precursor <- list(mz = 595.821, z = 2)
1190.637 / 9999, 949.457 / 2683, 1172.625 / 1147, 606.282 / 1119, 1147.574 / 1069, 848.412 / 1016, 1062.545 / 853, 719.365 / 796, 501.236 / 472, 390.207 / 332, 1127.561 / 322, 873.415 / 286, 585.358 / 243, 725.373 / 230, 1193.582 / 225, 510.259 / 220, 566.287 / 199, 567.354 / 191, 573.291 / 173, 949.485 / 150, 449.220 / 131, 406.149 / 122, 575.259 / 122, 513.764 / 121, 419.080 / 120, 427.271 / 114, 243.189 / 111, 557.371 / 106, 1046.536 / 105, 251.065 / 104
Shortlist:
- KLTEISESQR: confident, 99%
Theoretical neutral mass: 1189.6303 Da
Bonds covered: 6 of 9
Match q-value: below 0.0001
From protein: RpoE-family sigma factor (CCNA_00596, A0A0H3C440)
Location: 134-143
Protein's organism: Caulobacter vibrioides
Order not shown by the fragments: S6-E7, S8-R10
Peak identities:
mz,ion
1190.637,precursor
949.457,y8
606.282,y5
848.412,y7
1062.545,y9
719.365,y6
501.236,y4-H2O
390.207,y3
585.358,b5
567.354,b5-H2O

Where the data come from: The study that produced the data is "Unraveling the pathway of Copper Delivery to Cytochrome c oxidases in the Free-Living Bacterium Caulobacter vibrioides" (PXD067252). The sample was obtained from Caulobacter vibrioides NA1000. Sample conditions: strain: NA1000; material: whole cells. Proteolysis: trypsin. What were the spectra measured on? timsTOF Pro.